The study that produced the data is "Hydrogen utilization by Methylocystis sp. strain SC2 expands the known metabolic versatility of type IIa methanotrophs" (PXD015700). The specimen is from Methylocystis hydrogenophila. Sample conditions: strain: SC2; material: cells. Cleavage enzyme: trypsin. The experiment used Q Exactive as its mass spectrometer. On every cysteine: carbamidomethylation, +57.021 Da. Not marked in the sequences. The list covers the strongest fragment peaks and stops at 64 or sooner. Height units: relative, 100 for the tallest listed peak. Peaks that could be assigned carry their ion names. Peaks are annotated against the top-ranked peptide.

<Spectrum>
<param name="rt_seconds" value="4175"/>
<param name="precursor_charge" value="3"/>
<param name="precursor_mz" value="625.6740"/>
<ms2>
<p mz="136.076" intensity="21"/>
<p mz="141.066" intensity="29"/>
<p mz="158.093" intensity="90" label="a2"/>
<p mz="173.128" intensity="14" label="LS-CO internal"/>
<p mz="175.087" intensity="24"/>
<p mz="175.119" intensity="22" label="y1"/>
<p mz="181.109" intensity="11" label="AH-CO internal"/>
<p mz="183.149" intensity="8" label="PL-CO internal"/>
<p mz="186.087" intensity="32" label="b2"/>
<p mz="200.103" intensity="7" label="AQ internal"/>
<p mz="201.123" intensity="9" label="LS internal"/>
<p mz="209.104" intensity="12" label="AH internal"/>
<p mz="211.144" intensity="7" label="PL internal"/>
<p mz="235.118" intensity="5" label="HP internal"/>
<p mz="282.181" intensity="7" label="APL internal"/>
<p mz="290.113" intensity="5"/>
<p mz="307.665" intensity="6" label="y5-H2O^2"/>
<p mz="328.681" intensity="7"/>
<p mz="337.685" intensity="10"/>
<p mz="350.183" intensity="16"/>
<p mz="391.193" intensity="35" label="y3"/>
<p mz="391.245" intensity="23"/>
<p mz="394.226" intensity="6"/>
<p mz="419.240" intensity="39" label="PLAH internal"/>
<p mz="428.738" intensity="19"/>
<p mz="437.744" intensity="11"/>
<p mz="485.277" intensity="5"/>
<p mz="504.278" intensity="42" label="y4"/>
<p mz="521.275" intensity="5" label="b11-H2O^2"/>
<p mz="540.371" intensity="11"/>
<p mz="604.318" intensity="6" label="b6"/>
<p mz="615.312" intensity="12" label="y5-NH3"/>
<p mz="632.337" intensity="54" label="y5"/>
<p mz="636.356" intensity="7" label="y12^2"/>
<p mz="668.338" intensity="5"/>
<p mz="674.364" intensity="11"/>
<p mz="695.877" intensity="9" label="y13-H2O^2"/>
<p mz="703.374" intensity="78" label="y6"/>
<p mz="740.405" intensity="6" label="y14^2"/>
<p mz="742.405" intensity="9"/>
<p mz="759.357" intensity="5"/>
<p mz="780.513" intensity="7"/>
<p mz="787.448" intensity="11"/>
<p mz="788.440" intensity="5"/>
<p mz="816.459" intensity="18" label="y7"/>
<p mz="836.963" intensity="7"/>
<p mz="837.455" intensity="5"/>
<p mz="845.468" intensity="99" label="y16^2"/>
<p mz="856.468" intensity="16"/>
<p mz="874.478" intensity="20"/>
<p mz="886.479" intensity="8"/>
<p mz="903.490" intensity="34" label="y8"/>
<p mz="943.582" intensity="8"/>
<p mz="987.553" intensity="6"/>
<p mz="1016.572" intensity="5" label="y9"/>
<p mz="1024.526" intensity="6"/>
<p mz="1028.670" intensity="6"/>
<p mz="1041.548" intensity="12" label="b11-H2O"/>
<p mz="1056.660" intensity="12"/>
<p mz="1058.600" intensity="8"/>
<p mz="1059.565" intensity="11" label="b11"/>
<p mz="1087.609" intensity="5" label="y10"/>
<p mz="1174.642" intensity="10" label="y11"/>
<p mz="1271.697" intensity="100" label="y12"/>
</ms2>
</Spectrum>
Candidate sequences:
1) NAPLAHPSALSLAQLSER (confidence 99%)
PTMs: none
Molecular formula: C81H135N25O26
Calculated mass: 1874.0010 Da
Error: -0.4 ppm
Explained intensity: 71%
Cleavages seen: 13 of 17
Protein match: Heat-inducible transcription repressor HrcA (hrcA, A0ABX6EKB0)
Protein positions: 4-21